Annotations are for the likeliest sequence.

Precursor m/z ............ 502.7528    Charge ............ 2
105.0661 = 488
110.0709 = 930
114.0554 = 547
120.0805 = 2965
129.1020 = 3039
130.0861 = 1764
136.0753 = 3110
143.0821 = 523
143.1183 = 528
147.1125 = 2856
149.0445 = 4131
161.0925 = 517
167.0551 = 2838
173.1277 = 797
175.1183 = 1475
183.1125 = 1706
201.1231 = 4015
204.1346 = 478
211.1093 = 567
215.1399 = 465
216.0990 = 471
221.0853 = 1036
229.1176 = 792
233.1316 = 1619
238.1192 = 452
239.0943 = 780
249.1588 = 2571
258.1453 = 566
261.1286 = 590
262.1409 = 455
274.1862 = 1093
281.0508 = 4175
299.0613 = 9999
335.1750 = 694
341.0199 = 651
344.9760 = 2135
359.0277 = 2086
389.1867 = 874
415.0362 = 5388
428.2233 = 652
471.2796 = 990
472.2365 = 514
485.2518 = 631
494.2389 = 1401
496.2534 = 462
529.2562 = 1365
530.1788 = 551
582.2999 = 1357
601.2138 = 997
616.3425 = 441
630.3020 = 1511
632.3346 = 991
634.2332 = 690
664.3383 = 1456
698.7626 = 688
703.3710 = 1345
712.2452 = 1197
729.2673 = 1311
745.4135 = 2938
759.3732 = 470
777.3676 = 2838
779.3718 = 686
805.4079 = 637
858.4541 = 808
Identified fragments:
- 129.1020: y1-H2O
- 147.1125: y1
- 130.0861: y1-NH3
- 494.2389: p-NH3 2+
- 703.3710: y6
- 258.1453: y2-NH3
- 114.0554: b1
- 616.3425: y5
Likeliest peptide: (+42.01)-ASTSNNLQK - probable
PTMs: acetylation on the N-terminus; Formula: C40H69N13O17; Monoisotopic mass: 1003.4934 Da; Precursor mass error: -2.4 ppm

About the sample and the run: Species of origin: Cricetulus griseus. Sample details: strain: CHO-K1 (monoclonal antibody producing); material: cells; medium: SFM-II; treatment: 37 °C (no shift). The protease here was trypsin. Acquired on Orbitrap Eclipse with HCD.